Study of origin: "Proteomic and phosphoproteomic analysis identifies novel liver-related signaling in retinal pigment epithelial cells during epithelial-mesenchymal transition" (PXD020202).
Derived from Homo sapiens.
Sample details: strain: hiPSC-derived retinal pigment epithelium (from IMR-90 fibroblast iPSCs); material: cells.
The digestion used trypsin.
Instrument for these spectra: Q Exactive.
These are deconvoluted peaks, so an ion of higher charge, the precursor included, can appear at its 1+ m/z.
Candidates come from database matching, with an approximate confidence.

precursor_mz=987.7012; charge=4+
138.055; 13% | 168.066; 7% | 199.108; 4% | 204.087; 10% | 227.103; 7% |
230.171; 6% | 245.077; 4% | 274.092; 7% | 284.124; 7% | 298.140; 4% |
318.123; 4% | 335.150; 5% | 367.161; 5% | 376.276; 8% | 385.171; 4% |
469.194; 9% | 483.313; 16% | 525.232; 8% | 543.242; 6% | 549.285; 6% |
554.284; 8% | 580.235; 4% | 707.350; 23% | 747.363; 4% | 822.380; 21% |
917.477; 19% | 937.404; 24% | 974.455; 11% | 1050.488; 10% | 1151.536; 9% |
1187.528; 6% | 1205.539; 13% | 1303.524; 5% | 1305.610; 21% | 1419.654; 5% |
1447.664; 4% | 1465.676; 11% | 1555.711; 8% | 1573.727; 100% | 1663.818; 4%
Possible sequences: {"[TMT6plex]-LAS[Phospho]PS[Phospho]GSTSSGLEVVAPEGTSAPGGGPGTLDDSATIC[Carbamidomethyl]R": "about even", "[TMT6plex]-LAS[Phospho]PSGSTS[Phospho]SGLEVVAPEGTSAPGGGPGTLDDSATIC[Carbamidomethyl]R": "less likely", "[TMT6plex]-LAS[Phospho]PSGS[Phospho]TSSGLEVVAPEGTSAPGGGPGTLDDSATIC[Carbamidomethyl]R": "less likely", "[TMT6plex]-LAS[Phospho]PSGST[Phospho]SSGLEVVAPEGTSAPGGGPGTLDDSATIC[Carbamidomethyl]R": "less likely"}
Too few site-determining ions to place the modification firmly.
Measured neutral mass: 3946.776 Da
Peak assignments under the best match: 335.150: y2 +C[Carbamidomethyl]R, 549.285: y4 +TI, 707.350: y6 +SA, 822.380: y7 +D, 937.404: y8 +D, 1050.488: y9 +L, 1151.536: y10 +T, 1305.610: y12 +PG, 1419.654: y14 +GG, 1573.727: y16 +PG, 318.123: y2-NH3, 1555.711: y16-H2O, 483.313: b3-H3PO4, 747.363: b5-H3PO4, 1303.524: b11-H2O, 1465.676: b13-H3PO4, 1663.818: b15-H3PO4, 199.108: int(PE-CO), 227.103: int(PE), 284.124: int(PEG), 298.140: int(APE), 385.171: int(PEGT), 543.242: int(PEGTSA), 230.171: intact tag